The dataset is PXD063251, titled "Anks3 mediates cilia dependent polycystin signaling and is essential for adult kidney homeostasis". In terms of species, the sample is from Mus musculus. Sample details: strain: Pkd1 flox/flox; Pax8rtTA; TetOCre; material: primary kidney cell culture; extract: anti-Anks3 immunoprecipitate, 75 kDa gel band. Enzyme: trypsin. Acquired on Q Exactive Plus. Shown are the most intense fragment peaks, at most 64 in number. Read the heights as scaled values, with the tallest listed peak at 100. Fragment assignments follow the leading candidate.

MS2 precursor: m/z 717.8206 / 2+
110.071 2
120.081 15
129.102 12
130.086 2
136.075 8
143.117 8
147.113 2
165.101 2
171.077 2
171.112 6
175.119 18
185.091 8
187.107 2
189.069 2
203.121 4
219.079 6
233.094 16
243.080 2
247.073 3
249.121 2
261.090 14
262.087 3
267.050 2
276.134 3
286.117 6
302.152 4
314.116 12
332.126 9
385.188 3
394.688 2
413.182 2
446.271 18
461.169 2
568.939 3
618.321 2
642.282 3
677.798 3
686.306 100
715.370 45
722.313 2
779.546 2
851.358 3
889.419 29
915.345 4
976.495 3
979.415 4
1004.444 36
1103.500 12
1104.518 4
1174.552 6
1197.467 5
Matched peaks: 143.117 internal-AV-CO; 171.112 internal-AV; 175.119 y1; 233.094 a2; 243.080 b2-H2O; 261.090 b2; 302.152 internal-MAV; 314.116 b3-H2O; 332.126 b3; 413.182 b4-H2O; 446.271 y4; 618.321 y6; 715.370 y7; 889.419 y8; 1004.444 y9; 1174.552 y11
Likeliest peptide: EMAVDC[Propionamide]PGDLGTR [90%]
Modified residues: propionamide on C6
Explained intensity: 48%
Bonds covered: 8 of 12
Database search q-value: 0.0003
From protein: Protein PALS1 (Pals1, Q9JLB2)
Protein positions: 34-46
Neutral mass: 1433.627 Da
Order taken from the database: E1-M2, G8-D9, L10-T12